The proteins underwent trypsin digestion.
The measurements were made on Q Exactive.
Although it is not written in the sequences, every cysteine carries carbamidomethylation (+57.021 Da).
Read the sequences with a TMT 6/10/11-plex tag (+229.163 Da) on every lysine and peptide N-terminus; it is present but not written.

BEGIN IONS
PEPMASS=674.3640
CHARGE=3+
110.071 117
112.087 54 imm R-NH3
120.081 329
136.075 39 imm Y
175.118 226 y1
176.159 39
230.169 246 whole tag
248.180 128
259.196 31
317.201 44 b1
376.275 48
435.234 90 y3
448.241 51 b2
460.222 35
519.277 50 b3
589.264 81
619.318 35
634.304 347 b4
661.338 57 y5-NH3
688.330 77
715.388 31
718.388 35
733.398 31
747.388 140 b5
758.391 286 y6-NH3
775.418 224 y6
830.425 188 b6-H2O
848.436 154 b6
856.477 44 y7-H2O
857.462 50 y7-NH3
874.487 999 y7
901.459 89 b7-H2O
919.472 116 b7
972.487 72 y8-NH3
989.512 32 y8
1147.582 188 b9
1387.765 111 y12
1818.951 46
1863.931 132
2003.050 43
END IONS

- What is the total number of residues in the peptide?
  Number of residues: 16.

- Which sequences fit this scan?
  SMADLTAIDVPSRPYR - 99%

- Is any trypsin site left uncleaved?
  The peptide contains none.

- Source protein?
  NADH dehydrogenase [ubiquinone] iron-sulfur protein 3, mitochondrial (NEMVEDRAFT_v1g25207, A7SGV0), residues 53 to 68.